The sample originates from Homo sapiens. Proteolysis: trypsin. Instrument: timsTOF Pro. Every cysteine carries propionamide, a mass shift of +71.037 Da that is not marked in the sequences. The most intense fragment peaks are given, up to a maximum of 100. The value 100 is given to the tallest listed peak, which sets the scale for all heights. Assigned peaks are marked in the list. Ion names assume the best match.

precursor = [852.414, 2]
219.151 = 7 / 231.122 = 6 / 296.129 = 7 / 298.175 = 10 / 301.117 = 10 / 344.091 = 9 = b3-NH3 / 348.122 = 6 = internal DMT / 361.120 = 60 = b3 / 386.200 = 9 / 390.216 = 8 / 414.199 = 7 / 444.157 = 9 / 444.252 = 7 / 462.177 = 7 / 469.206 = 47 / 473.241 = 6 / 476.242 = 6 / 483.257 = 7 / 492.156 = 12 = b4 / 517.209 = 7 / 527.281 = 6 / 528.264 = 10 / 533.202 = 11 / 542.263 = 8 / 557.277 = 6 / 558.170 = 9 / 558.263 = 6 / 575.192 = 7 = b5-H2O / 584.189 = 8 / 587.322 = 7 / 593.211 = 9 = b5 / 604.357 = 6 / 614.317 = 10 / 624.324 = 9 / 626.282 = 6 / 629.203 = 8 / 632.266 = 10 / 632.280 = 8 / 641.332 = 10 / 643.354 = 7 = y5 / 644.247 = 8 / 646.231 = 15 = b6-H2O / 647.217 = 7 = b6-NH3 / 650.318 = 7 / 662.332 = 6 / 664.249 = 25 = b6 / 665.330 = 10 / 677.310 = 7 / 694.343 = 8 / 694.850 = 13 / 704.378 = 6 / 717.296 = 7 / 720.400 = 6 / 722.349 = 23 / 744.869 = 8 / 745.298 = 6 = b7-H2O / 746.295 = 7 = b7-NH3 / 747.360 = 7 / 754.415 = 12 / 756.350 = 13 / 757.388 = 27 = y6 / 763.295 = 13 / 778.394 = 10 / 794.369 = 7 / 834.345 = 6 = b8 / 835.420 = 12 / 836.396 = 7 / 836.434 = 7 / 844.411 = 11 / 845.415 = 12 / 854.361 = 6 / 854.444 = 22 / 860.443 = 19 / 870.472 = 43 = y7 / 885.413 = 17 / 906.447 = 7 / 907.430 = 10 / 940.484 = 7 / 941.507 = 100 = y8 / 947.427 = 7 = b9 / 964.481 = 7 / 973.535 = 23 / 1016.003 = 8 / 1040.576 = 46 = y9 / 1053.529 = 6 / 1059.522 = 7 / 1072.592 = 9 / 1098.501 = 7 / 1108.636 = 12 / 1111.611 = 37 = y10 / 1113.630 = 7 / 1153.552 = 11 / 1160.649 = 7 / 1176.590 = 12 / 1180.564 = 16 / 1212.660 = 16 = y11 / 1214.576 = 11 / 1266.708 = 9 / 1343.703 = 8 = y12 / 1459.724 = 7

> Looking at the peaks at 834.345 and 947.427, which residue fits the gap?
Spacing 113.082 -> leucine or isoleucine (L/I), residue mass 113.084.

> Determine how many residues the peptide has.
Length: 15 residues.

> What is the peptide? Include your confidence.
MNDMTAVALNYGIYK
Confidence in the match: very high, 99%
Lower-ranked matches: none found

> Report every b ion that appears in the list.
b3, b4, b5, b6, b8 and b9.

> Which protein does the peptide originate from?
Heat shock protein 105 kDa (HSPH1, Q92598), residues 171 to 185.

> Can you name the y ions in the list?
y5, y6, y7, y8, y9, y10, y11 and y12.